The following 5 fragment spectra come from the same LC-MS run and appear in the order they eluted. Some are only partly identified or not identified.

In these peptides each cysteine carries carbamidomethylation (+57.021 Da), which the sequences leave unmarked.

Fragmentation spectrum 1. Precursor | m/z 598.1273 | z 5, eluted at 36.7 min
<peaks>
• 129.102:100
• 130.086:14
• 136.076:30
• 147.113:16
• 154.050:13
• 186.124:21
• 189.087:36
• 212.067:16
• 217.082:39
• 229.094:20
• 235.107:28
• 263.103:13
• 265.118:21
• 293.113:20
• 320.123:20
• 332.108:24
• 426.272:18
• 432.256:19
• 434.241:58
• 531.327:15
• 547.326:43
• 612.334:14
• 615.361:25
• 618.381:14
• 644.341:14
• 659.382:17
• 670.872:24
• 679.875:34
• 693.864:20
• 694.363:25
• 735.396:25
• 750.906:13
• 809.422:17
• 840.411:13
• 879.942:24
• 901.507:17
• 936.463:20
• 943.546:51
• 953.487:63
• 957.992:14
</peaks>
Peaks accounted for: 147.11 -> y1 | 618.38 -> y5 | 943.55 -> y8 | 615.36 -> y11++ | 679.88 -> y12++ | 229.09 -> b2 | 840.41 -> b7 | 953.49 -> b8 | 612.33 -> b11++ | 693.86 -> b12++ | 957.99 -> b17++ | 129.10 -> y1-H2O | 130.09 -> y1-NH3 | 670.87 -> y12-H2O++ | 735.40 -> y13-NH3++ | 212.07 -> b2-NH3 | 936.46 -> b8-NH3 | 186.12 -> int. GK | 235.11 -> int. AY | 434.24 -> int. KAAY | 136.08 -> Y immonium | 694.36 -> b12++ isotope
Best match: NNAQRQQIKAAYLQETGKPLDETLKK isolated at M+1
Conf.: good, 90%

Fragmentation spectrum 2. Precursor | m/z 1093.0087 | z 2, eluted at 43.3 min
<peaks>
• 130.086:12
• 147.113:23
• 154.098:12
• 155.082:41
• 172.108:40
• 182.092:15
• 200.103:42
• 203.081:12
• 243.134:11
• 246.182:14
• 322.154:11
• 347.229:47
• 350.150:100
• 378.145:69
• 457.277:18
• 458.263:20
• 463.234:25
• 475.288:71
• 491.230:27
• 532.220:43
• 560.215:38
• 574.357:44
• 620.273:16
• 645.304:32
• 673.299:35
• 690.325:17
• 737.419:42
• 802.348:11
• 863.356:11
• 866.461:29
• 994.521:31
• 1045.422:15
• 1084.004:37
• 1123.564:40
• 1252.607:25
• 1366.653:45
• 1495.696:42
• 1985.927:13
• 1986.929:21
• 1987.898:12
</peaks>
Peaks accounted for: 147.11 -> y1 | 246.18 -> y2 | 347.23 -> y3 | 475.29 -> y4 | 574.36 -> y5 | 737.42 -> y6 | 866.46 -> y7 | 994.52 -> y8 | 1123.56 -> y9 | 1252.61 -> y10 | 1366.65 -> y11 | 1495.70 -> y12 | 690.33 -> b5 | 130.09 -> y1-NH3 | 457.28 -> y4-H2O | 458.26 -> y4-NH3 | 560.22 -> b4-NH3 | 673.30 -> b5-NH3 | 802.35 -> b6-NH3 | 1045.42 -> b8-NH3 | 1084.00 -> parent-H2O++ | 243.13 -> int. IE
Best match: [Carbamyl]-Q[Deamidated]AWFIENEEQEYVQTVK
Conf.: firm, 99%

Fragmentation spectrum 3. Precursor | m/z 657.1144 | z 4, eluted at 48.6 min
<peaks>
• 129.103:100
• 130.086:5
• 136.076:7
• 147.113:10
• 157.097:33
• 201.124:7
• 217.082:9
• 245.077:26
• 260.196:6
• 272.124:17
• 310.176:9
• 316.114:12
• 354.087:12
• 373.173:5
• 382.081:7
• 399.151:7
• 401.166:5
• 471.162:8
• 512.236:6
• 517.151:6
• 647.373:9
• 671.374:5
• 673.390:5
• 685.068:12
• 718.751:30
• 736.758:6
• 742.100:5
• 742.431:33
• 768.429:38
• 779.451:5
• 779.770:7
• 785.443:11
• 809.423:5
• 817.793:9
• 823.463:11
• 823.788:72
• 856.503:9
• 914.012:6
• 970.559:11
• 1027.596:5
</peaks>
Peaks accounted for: 147.11 -> y1 | 260.20 -> y2 | 856.50 -> y14++ | 914.01 -> y15++ | 970.56 -> y16++ | 647.37 -> y16+++ | 685.07 -> y17+++ | 718.75 -> y18+++ | 742.43 -> y19+++ | 785.44 -> y20+++ | 823.79 -> y21+++ | 157.10 -> b2 | 272.12 -> b3 | 401.17 -> b4 | 130.09 -> y1-NH3 | 129.10 -> a2 | 373.17 -> a4 | 217.08 -> int. DE-CO | 245.08 -> int. DE | 316.11 -> int. DEA
Best match: GVDEATIIDILTKRNNAQRQQ[Deamidated]IK
Conf.: speculative, 30%
Runners-up: GVDEATIIDILTKRNNAQRQ[Deamidated]QIK [speculative, 25%]; GVDEATIIDILTKRN[Deamidated]NAQRQQIK [speculative, 20%]; GVDEATIIDILTKRNNAQ[Deamidated]RQQIK [speculative, 10%]; none of these [speculative, 15%]
Too few site-determining ions to place the modification firmly.

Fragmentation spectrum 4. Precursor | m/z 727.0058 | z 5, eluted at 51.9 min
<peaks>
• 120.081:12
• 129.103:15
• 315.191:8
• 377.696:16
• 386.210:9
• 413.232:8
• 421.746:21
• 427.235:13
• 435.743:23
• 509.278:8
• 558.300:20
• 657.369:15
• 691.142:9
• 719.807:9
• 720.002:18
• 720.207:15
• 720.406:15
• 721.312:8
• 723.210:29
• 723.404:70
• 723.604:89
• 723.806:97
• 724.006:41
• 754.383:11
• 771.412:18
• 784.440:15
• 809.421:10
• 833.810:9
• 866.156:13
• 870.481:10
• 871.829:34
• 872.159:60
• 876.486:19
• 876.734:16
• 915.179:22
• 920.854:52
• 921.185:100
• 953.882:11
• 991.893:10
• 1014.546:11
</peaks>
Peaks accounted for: 833.81 -> y20+++ | 871.83 -> y21+++ | 920.85 -> y22+++ | 991.89 -> y24+++ | 558.30 -> b5 | 657.37 -> b6 | 771.41 -> b7 | 386.21 -> b7++ | 870.48 -> b8 | 435.74 -> b8++ | 509.28 -> b9++ | 129.10 -> y1-H2O | 754.38 -> b7-NH3 | 377.70 -> b7-NH3++ | 427.24 -> b8-NH3++ | 723.21 -> parent-H2O^5 | 723.40 -> parent-NH3^5 | 120.08 -> F immonium | 723.60 -> parent-NH3^5 isotope | 723.81 -> parent-NH3^5 2nd isotope | 724.01 -> parent-NH3^5 3rd isotope | 872.16 -> y21+++ isotope | 921.19 -> y22+++ isotope
Best match: RKGTDVNVFNTILTTRSYPQLRRVFQKYTK isolated at M+1
Conf.: tentative, 45%
Runners-up: none of these [tentative, 55%]

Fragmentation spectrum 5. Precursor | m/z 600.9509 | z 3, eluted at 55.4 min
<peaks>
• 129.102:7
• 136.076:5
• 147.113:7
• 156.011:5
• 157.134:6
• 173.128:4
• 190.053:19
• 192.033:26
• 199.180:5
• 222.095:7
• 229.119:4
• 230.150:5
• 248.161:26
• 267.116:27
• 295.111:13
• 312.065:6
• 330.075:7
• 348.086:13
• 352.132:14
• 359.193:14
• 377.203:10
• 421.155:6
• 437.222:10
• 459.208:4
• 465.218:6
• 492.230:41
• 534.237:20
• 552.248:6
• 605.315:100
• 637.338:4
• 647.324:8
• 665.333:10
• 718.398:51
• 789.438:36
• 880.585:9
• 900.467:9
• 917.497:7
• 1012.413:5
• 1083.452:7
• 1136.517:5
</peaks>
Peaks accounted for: 147.11 -> y1 | 248.16 -> y2 | 377.20 -> y3 | 492.23 -> y4 | 605.32 -> y5 | 718.40 -> y6 | 789.44 -> y7 | 917.50 -> y8 | 1083.45 -> b9 | 129.10 -> y1-H2O | 230.15 -> y2-H2O | 359.19 -> y3-H2O | 900.47 -> y8-NH3 | 229.12 -> int. LD | 459.21 -> int. LDET | 136.08 -> Y immonium
Best match: [Carbamyl]-M[Oxidation]YGISLCQAILDETK
Conf.: good, 90%

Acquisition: Sample species: Homo sapiens. Digestion: trypsin. Fragment ions were generated by HCD.